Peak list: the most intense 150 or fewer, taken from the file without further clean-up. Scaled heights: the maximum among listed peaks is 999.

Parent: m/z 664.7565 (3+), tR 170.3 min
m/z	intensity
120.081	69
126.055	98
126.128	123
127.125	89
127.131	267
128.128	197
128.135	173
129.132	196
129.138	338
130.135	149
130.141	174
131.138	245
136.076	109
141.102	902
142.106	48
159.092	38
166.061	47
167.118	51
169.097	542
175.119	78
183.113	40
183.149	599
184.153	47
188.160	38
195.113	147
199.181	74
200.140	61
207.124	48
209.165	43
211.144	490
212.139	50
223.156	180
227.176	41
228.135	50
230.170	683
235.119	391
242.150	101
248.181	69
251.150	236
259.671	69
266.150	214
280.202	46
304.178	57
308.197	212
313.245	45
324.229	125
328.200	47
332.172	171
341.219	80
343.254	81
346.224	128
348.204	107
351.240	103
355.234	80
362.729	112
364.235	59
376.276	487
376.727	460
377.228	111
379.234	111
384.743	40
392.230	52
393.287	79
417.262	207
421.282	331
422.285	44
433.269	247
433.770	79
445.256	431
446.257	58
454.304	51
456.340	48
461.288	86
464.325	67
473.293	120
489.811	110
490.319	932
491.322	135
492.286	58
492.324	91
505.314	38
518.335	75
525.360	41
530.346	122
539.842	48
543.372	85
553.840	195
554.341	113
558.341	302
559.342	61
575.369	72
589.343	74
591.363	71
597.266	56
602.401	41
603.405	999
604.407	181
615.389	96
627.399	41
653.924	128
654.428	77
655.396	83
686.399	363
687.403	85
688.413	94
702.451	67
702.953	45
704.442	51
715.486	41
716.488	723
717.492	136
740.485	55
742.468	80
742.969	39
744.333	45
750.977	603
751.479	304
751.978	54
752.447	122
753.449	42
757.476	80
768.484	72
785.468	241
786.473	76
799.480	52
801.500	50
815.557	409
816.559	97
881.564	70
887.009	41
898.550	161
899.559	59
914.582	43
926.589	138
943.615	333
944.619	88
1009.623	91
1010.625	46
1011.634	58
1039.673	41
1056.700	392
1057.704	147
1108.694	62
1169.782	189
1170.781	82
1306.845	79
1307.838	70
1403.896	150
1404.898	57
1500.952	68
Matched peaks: 376.276 is y1; 490.319 is y2; 603.405 is y3; 716.488 is y4; 815.557 is y5; 943.615 is y6; 1056.700 is y7; 1169.782 is y8; 1306.845 is y9; 653.924 is y9 2+; 1403.896 is y10; 702.451 is y10 2+; 1500.952 is y11; 750.977 is y11 2+; 169.097 is b2; 266.150 is b3; 379.234 is b4; 473.293 is y2-NH3; 926.589 is y6-NH3; 1039.673 is y7-NH3; 742.468 is y11-NH3 2+; 141.102 is a2; 351.240 is a4; 167.118 is int(PP-CO); 183.149 is int(PI-CO); 195.113 is int(PP); 199.181 is int(IL-CO); 200.140 is int(QV-CO); 207.124 is int(PH-CO); 211.144 is int(PI); 223.156 is int(HL-CO); 227.176 is int(IL); 228.135 is int(QV); 235.119 is int(PH); 242.150 is int(LQ); 251.150 is int(HL); 308.197 is int(PPI); 324.229 is int(PIL); 332.172 is int(PPH); 341.219 is int(LQV); 348.204 is int(PHL); 355.234 is int(LLQ); 364.235 is int(HLL); 421.282 is int(PPIL); 445.256 is int(LPPH); 454.304 is int(LLQV); 461.288 is int(PHLL); 518.335 is int(PPILP); 558.341 is int(PPHLL); 589.343 is int(PHLLQ); 615.389 is int(PPILPP); 655.396 is int(PILPPH); 686.399 is int(PPHLLQ); 688.413 is int(PHLLQV); 230.170 is tag ion; 126.128 is reporter ion; 127.125 is reporter ion; 127.131 is reporter ion; 128.128 is reporter ion; 128.135 is reporter ion; 129.132 is reporter ion; 129.138 is reporter ion; 130.135 is reporter ion; 130.141 is reporter ion; 131.138 is reporter ion; 142.106 is a2 iso1; 184.153 is int(PI-CO) iso1; 422.285 is int(PPIL) iso1; 446.257 is int(LPPH) iso1; 491.322 is y2 iso1; 492.324 is y2 iso2; 559.342 is int(PPHLL) iso1; 604.407 is y3 iso1; 654.428 is y9 2+ iso1; 687.403 is int(PPHLLQ) iso1; 702.953 is y10 2+ iso1; 717.492 is y4 iso1; 742.969 is y11-NH3 2+ iso1; 751.479 is y11 2+ iso1; 751.978 is y11 2+ iso2; 816.559 is y5 iso1; 944.619 is y6 iso1; 1057.704 is y7 iso1; 1170.781 is y8 iso1; 1307.838 is y9 iso1; 1404.898 is y10 iso1
Putative peptide: APPILPPHLLQVILNK[TMT6plex]
P(correct): 99%
Modified residues: a TMT 6/10/11-plex tag on K16
Calculated monoisotopic mass: 1991.2498 Da
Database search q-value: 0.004
Protein: 5'-AMP-activated protein kinase subunit beta-1 (PRKAB1, Q9Y478)
Location: 202-217
Order taken from the database: A1-P2

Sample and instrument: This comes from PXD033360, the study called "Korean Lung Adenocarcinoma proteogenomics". Species: Homo sapiens. Conditions of this sample: material: lung tissue; clinical group: never-smoker lung adenocarcinoma without EGFR or ALK alteration; extract: tryptic peptides, high-pH reversed-phase fraction, global proteome; fraction: 4. Digest: trypsin. The mass spectrometer used was Q Exactive, with HCD as the fragmentation method.